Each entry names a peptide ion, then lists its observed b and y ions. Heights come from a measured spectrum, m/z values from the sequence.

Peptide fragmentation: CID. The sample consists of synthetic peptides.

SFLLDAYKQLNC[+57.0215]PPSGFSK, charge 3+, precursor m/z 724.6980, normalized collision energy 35
219.621 / 0.01 (y4^2)
234.145 / 0.02 (y2)
235.108 / 0.08 (b2)
263.137 / 0.01 (y5^2)
311.663 / 0.01 (y6^2)
348.192 / 0.18 (b3)
360.190 / 0.12 (y7^2)
381.213 / 0.02 (y3)
438.235 / 0.02 (y4)
440.205 / 0.09 (y8^2)
461.276 / 0.10 (b4)
497.227 / 0.06 (y9^2)
525.267 / 0.04 (y5)
533.782 / 0.07 (b9^2)
553.769 / 0.06 (y10^2)
576.303 / 0.17 (b5)
590.324 / 0.06 (b10^2)
617.798 / 0.04 (y11^2)
622.320 / 0.11 (y6)
647.340 / 0.47 (b6)
647.346 / 0.47 (b11^2)
681.845 / 0.28 (y12^2)
719.372 / 0.28 (y7)
727.361 / 0.01 (b12^2)
763.377 / 0.33 (y13^2)
775.887 / 0.02 (b13^2)
798.896 / 0.29 (y14^2)
810.403 / 0.10 (b7)
824.414 / 0.02 (b14^2)
856.409 / 1.00 (y15^2)
867.930 / 0.03 (b15^2)
879.403 / 0.26 (y8)
896.440 / 0.03 (b16^2)
912.951 / 0.73 (y16^2)
938.498 / 0.03 (b8)
969.493 / 0.67 (y17^2)
969.975 / 0.67 (b17^2)
993.446 / 0.19 (y9)
1013.491 / 0.04 (b18^2)
1043.027 / 0.01 (y18^2)
1066.557 / 0.09 (b9)
1106.530 / 0.04 (y10)
1179.641 / 0.06 (b10)
1234.589 / 0.01 (y11)
1293.684 / 0.06 (b11)
1362.683 / 0.01 (y12)
1453.714 / 0.05 (b12)
1647.820 / 0.01 (b14)

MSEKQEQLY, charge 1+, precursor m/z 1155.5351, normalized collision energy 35
348.122 / 0.01 (b3)
423.224 / 0.01 (y3)
476.217 / 0.05 (b4)
552.266 / 0.01 (y4)
604.276 / 0.18 (b5)
680.325 / 0.05 (y5)
733.319 / 0.21 (b6)
808.420 / 0.14 (y6)
861.377 / 0.30 (b7)
937.463 / 0.06 (y7)
974.461 / 1.00 (b8)
1024.495 / 0.03 (y8)

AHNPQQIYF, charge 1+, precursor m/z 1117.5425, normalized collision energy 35
323.146 / 0.02 (b3)
329.150 / 0.01 (y2)
420.199 / 0.01 (b4)
442.234 / 0.01 (y3)
548.258 / 0.08 (b5)
570.292 / 0.02 (y4)
676.316 / 0.19 (b6)
698.351 / 0.01 (y5)
789.400 / 1.00 (b7)
795.404 / 0.52 (y6)
909.446 / 0.17 (y7)
952.464 / 0.86 (b8)
1046.505 / 0.02 (y8)

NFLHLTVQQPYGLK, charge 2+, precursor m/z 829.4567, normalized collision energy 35
260.197 / 0.02 (y2)
262.119 / 0.04 (b2)
317.218 / 0.05 (y3)
375.203 / 0.12 (b3)
413.235 / 0.01 (b7^2)
477.264 / 0.01 (b8^2)
480.282 / 0.03 (y4)
512.262 / 0.33 (b4)
517.287 / 0.01 (y9^2)
541.293 / 0.01 (b9^2)
573.830 / 0.01 (y10^2)
577.334 / 0.48 (y5)
589.819 / 0.01 (b10^2)
625.346 / 0.49 (b5)
671.351 / 0.03 (b11^2)
698.901 / 0.37 (y12^2)
705.393 / 0.16 (y6)
726.393 / 0.20 (b6)
756.404 / 0.05 (b13^2)
825.462 / 0.01 (b7)
833.452 / 0.03 (y7)
932.520 / 0.36 (y8)
953.520 / 0.19 (b8)
1033.568 / 1.00 (y9)
1081.579 / 0.33 (b9)
1146.652 / 0.67 (y10)
1178.632 / 0.01 (b10)
1283.711 / 0.36 (y11)
1341.695 / 0.07 (b11)
1396.795 / 0.03 (y12)
1398.716 / 0.04 (b12)
1511.801 / 0.05 (b13)

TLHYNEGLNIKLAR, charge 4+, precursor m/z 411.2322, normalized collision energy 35
175.119 / 0.05 (y1)
176.603 / 0.01 (b3^2)
180.124 / 0.01 (y3^2)
215.139 / 0.05 (b2)
238.826 / 0.01 (y6^3)
244.171 / 0.04 (y4^2)
246.156 / 0.06 (y2)
258.134 / 0.01 (b4^2)
276.520 / 0.02 (y7^3)
295.527 / 0.05 (y8^3)
300.713 / 0.07 (y5^2)
315.156 / 0.10 (b5^2)
338.542 / 0.02 (y9^3)
352.198 / 0.13 (b3)
357.735 / 0.26 (y6^2)
359.240 / 0.14 (y3)
376.556 / 0.06 (y10^3)
379.677 / 0.29 (b6^2)
414.277 / 0.04 (y7^2)
428.563 / 0.01 (b11^3)
430.910 / 0.07 (y11^3)
442.787 / 1.00 (y8^2)
464.730 / 0.02 (b8^2)
466.258 / 0.04 (b12^3)
476.597 / 0.39 (y12^3)
487.335 / 0.19 (y4)
507.309 / 0.48 (y9^2)
514.291 / 0.43 (y13^3)
515.261 / 0.19 (b4)
521.751 / 0.07 (b9^2)
564.330 / 0.06 (y10^2)
578.293 / 0.02 (b10^2)
600.419 / 0.02 (y5)
629.304 / 0.05 (b5)
645.862 / 0.06 (y11^2)
698.883 / 0.01 (b12^2)
714.391 / 0.01 (y12^2)
714.462 / 0.01 (y6)
734.401 / 0.01 (b13^2)
758.347 / 0.01 (b6)
815.368 / 0.01 (b7)
928.452 / 0.01 (b8)
1042.495 / 0.01 (b9)
1155.579 / 0.01 (b10)

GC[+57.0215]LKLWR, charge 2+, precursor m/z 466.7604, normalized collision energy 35
175.119 / 0.13 (y1)
218.059 / 0.41 (b2)
286.665 / 0.01 (b5^2)
301.692 / 0.03 (y4^2)
331.143 / 0.15 (b3)
358.234 / 0.23 (y5^2)
361.198 / 0.42 (y2)
379.705 / 0.01 (b6^2)
438.250 / 0.25 (y6^2)
459.238 / 0.04 (b4)
474.282 / 0.83 (y3)
572.323 / 0.17 (b5)
602.377 / 1.00 (y4)
715.461 / 0.77 (y5)
758.402 / 0.13 (b6)
875.492 / 0.01 (y6)

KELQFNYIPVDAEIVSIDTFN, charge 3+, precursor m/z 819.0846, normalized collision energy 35
250.147 / 0.01 (b4^2)
258.145 / 0.01 (b2)
280.129 / 0.04 (y2)
371.229 / 0.02 (b3)
381.177 / 0.03 (y3)
462.235 / 0.10 (b7^2)
496.204 / 0.17 (y4)
499.287 / 0.03 (b4)
518.777 / 0.37 (b8^2)
567.303 / 0.03 (b9^2)
609.288 / 0.10 (y5)
646.356 / 0.02 (b5)
674.351 / 0.08 (b11^2)
696.320 / 0.41 (y6)
709.869 / 0.05 (b12^2)
760.399 / 0.10 (b6)
774.391 / 0.33 (b13^2)
795.388 / 0.26 (y7)
830.933 / 0.04 (b14^2)
880.467 / 0.44 (b15^2)
908.472 / 0.15 (y8)
923.462 / 0.42 (b7)
980.525 / 0.14 (b17^2)
1036.546 / 0.50 (b8)
1037.515 / 0.35 (y9)
1038.038 / 0.35 (b18^2)
1088.562 / 0.28 (b19^2)
1108.552 / 0.17 (y10)
1133.599 / 0.02 (b9)
1162.096 / 1.00 (b20^2)
1223.579 / 0.04 (y11)
1232.667 / 0.01 (b10)
1322.647 / 0.01 (y12)
1347.694 / 0.01 (b11)
1418.731 / 0.01 (b12)
1419.700 / 0.39 (y13)
1532.784 / 0.01 (y14)
1547.774 / 0.01 (b13)
1809.891 / 0.01 (y16)

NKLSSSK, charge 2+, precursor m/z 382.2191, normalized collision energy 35
147.113 / 0.04 (y1)
222.134 / 0.01 (b4^2)
234.145 / 0.03 (y2)
243.145 / 0.18 (b2)
261.150 / 0.02 (y5^2)
309.166 / 0.01 (b6^2)
321.177 / 0.09 (y3)
325.198 / 0.22 (y6^2)
356.229 / 0.32 (b3)
408.209 / 0.39 (y4)
443.261 / 0.04 (b4)
521.293 / 1.00 (y5)
530.293 / 0.01 (b5)
617.325 / 0.05 (b6)
649.388 / 0.04 (y6)

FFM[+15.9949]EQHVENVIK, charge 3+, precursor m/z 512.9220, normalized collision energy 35
147.113 / 0.01 (y1)
237.158 / 0.01 (y4^2)
260.197 / 0.01 (y2)
295.144 / 0.07 (b2)
351.213 / 0.01 (y6^2)
359.265 / 0.01 (y3)
418.673 / 0.03 (b6^2)
419.743 / 0.03 (y7^2)
442.180 / 0.02 (b3)
468.208 / 0.02 (b7^2)
473.308 / 0.01 (y4)
483.772 / 0.04 (y8^2)
532.729 / 0.01 (b8^2)
548.293 / 0.06 (y9^2)
571.222 / 0.02 (b4)
589.750 / 0.11 (b9^2)
602.351 / 0.04 (y5)
621.811 / 1.00 (y10^2)
639.285 / 0.04 (b10^2)
695.345 / 0.37 (y11^2)
695.827 / 0.37 (b11^2)
699.281 / 0.01 (b5)
701.419 / 0.04 (y6)
836.340 / 0.01 (b6)
838.478 / 0.01 (y7)
935.408 / 0.01 (b7)
966.537 / 0.01 (y8)
1064.451 / 0.01 (b8)
1095.579 / 0.01 (y9)
1178.494 / 0.01 (b9)
1277.562 / 0.01 (b10)